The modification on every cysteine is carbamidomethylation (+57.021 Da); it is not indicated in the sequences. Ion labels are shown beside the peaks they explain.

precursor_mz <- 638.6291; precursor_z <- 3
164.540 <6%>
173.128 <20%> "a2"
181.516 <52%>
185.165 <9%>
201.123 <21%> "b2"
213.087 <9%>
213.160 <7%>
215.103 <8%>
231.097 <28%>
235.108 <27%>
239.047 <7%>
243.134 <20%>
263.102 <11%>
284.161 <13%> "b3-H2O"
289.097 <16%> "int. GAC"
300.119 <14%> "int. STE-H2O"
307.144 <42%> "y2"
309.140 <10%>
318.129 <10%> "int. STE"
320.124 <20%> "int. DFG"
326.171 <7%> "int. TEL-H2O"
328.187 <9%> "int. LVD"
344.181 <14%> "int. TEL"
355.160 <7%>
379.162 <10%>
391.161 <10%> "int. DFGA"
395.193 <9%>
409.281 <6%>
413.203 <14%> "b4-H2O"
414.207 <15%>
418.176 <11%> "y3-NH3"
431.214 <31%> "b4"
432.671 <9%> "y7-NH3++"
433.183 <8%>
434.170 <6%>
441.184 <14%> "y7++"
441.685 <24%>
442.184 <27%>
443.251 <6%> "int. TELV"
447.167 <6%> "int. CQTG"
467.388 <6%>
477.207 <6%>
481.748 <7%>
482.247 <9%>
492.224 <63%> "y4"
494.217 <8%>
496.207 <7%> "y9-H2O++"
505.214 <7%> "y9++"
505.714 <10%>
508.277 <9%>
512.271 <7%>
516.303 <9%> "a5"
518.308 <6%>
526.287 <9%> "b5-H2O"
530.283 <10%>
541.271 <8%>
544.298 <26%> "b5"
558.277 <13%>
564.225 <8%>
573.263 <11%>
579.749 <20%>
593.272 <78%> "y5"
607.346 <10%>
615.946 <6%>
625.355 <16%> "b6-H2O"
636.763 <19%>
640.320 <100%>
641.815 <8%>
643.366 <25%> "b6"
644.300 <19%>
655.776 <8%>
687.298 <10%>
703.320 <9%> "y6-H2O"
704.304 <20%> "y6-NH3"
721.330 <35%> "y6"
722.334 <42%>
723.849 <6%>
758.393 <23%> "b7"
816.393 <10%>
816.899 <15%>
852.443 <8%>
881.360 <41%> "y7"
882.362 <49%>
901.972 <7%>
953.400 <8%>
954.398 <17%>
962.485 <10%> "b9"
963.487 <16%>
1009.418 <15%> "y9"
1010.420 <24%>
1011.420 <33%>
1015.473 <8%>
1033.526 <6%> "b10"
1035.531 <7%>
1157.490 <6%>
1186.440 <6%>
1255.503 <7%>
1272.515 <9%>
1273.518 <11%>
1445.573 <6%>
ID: LSTELVDFGACQTGQCK (0.99)
Modifications: only the fixed ones | Elemental formula: C79H128N22O29S2 | Calculated monoisotopic mass: 1912.8659 Da | Bond coverage: 12 of 16 | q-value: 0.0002 | Organism: Chlamydomonas reinhardtii | Observed mass: 1912.865 Da | Order not shown by the fragments: L1-S2, T3-E4, G14-Q15, C16-K17

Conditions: The sample material stems from Chlamydomonas reinhardtii. The proteins underwent trypsin digestion. Tandem mass spectra were obtained on Orbitrap Eclipse.